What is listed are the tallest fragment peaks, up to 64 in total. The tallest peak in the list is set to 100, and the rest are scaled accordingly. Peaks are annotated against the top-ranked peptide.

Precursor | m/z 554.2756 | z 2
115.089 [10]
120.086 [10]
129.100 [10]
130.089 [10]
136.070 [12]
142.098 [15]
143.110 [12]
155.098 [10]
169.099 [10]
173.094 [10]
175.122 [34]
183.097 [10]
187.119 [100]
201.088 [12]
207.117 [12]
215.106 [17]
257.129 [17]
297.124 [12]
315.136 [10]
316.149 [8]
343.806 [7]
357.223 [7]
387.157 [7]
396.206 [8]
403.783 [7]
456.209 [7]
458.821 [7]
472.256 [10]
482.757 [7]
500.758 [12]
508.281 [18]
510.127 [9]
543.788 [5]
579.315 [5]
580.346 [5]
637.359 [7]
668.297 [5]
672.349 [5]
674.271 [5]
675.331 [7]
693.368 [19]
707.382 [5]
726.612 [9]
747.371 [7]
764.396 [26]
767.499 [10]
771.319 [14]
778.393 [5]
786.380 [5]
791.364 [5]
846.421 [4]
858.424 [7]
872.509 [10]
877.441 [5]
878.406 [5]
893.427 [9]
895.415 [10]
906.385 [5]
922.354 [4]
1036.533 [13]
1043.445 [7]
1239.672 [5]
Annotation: 175.122 y_1, 508.281 y_4, 579.315 y_5, 693.368 y_6, 764.396 y_7, 893.427 y_8, 215.106 b_2, 747.371 y_7-NH3, 316.149 a_3
Shortlist: {"DVEANAVSFR": "99%"}
Mods: none
Elemental formula: C47H74N14O17
Calculated mass: 1106.5356 Da
Intensity explained: 21%
Bonds covered: 6 of 9
Source protein: Threonine--tRNA ligase (thrS, Q8NPZ0)
Organism: Corynebacterium glutamicum
Neutral mass: 1106.537 Da
Order not fixed by the main ion series: D1-V2, V7-F9

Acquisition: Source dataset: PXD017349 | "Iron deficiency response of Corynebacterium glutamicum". Organism of origin: Corynebacterium glutamicum ATCC 13032. Protease: trypsin. These spectra were measured on TripleTOF 6600.